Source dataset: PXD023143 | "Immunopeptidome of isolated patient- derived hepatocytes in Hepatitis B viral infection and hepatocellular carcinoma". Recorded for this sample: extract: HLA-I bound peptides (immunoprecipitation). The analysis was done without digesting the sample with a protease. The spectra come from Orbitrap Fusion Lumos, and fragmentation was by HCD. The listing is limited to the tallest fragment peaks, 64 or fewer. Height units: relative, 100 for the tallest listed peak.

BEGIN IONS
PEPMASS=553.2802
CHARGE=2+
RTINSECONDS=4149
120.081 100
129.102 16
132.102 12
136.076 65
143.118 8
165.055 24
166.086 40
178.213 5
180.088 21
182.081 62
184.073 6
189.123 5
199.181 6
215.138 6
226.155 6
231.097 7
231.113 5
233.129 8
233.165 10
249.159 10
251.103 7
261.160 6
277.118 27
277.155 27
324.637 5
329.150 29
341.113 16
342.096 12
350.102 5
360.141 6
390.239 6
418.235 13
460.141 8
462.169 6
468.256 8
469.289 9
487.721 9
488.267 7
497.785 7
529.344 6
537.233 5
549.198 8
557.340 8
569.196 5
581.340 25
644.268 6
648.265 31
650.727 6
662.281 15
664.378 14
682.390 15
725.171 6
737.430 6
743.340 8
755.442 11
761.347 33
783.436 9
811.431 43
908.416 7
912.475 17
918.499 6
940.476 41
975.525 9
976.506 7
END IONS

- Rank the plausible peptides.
  1. [Gln->pyro-Glu]-QRTVITEEF	almost certain

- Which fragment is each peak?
  166.086 y1; 468.256 b4; 581.340 b5; 682.390 b6; 811.431 b7; 940.476 b8; 277.118 y2-H2O; 976.506 y8-H2O; 664.378 b6-H2O; 783.436 a7; 912.475 a8; 360.141 internal-TEE; 120.081 immonium F

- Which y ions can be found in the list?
  y1.

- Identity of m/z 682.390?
  Peak at m/z 682.390, assigned b6: the first 6 residues (QRTVIT), charge 1+.

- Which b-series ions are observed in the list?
  b4, b5, b6, b7 and b8.

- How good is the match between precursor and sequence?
  The calculated value is m/z 553.2798, and the resulting error is +0.6 ppm.